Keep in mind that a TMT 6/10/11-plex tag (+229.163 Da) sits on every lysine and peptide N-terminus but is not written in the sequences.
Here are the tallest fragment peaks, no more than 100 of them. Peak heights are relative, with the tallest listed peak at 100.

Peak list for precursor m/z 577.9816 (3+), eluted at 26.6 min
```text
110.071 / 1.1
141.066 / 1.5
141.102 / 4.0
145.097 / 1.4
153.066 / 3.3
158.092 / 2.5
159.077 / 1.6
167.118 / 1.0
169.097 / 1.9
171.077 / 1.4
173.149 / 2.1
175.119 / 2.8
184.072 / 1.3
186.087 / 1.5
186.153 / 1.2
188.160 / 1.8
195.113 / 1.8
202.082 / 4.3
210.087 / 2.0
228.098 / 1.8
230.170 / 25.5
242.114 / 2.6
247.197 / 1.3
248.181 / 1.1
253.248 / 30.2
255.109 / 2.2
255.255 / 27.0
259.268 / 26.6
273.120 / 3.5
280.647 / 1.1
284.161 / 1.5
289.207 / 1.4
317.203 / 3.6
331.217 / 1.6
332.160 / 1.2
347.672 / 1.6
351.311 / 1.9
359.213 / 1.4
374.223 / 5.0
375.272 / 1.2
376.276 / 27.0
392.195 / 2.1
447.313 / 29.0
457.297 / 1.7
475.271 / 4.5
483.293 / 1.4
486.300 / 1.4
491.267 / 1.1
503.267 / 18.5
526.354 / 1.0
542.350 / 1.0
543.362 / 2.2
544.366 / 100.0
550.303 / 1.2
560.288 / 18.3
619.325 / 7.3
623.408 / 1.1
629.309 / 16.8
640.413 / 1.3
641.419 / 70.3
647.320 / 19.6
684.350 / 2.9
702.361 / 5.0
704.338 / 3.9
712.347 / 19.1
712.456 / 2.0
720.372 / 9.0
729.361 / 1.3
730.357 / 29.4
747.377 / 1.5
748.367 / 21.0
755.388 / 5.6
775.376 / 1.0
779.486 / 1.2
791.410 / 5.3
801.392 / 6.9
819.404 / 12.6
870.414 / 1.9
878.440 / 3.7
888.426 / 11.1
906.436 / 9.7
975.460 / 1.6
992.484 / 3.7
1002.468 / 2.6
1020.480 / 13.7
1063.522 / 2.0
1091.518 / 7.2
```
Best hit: SGEGSTASNAPPAK, probability 99%
Formula: C67[13C]8H124N18[15N]2O26
Error: +1.4 ppm
Explained intensity: 74%
Bonds covered: 13 of 13
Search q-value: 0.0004
Protein's organism: Pisum sativum
Measured neutral mass: 1730.923 Da
Order taken from the database: none
Matched peaks:
ion	m/z
y1	376.276
y2	447.313
y3	544.366
y4	641.419
y5	712.456
b1	317.203
b2	374.223
b3	503.267
b4	560.288
b5	647.320
b6	748.367
b7	819.404
b8	906.436
b9	1020.480
b10	1091.518
y3-H2O	526.354
y4-H2O	623.408
b5-H2O	629.309
b6-H2O	730.357
b7-H2O	801.392
b8-H2O	888.426
b9-H2O	1002.468
a1	289.207
a3	475.271
a5	619.325
a6	720.372
a7	791.410
a8	878.440
a9	992.484
a10	1063.522
AS-H2O internal	141.066
AP-CO internal	141.102
NA-CO internal	158.092
AS internal	159.077
PP-CO internal	167.118
AP internal	169.097
SN-H2O internal	184.072
NA internal	186.087
PP internal	195.113
SN internal	202.082
ASN-H2O internal	255.109
ASN internal	273.120
intact tag	230.170

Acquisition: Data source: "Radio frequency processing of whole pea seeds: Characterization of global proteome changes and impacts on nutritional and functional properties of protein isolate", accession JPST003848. Origin (species): Lathyrus oleraceus subsp. oleraceus. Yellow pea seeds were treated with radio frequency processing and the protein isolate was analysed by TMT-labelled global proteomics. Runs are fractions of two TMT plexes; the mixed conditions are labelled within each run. Sample conditions: material: seed protein isolate. Cleaved with trypsin. Acquisition was done on Q Exactive.